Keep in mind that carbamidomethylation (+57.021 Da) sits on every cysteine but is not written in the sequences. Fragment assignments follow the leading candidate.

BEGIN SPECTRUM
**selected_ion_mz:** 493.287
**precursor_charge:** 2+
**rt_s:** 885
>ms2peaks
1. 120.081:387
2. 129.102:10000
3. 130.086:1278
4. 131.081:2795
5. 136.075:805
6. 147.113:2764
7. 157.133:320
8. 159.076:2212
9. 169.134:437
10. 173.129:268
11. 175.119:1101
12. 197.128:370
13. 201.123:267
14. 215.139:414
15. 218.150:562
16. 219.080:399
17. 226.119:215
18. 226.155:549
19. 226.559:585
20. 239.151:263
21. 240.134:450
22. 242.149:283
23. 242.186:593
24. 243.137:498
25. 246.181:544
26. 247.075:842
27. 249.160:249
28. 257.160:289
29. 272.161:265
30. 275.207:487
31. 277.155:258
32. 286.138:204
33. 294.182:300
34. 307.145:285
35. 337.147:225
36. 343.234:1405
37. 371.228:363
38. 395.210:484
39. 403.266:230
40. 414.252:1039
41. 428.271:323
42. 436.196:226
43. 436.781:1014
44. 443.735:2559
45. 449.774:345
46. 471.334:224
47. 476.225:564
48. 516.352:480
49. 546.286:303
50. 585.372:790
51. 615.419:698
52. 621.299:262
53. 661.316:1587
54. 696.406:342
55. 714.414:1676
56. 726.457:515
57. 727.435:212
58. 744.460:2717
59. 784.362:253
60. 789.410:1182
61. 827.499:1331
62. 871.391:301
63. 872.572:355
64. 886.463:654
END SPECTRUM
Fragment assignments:
  147.11 y1+
  246.18 y2+
  343.23 y3+
  585.37 y5+
  714.41 y6+
  827.50 y7+
  414.25 y7++
  449.77 y8++
  159.08 b2+
  272.16 b3+
  129.10 y1-H2O+
  130.09 y1-NH3+
  696.41 y6-H2O+
  131.08 a2+
Proposed sequence: SALENKPVK
Conf.: almost certain
Modifications: none; Calculated mass: 984.5604 Da; Protein: Dehydrogenase (Ferpe_2053, H9UF06); Species: Fervidobacterium pennivorans; Order not shown by the fragments: N5-K6

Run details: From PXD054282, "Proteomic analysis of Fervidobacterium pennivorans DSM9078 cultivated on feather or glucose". Derived from Fervidobacterium pennivorans DSM 9078. The sample was digested using trypsin. Instrument used: Orbitrap Exploris 480.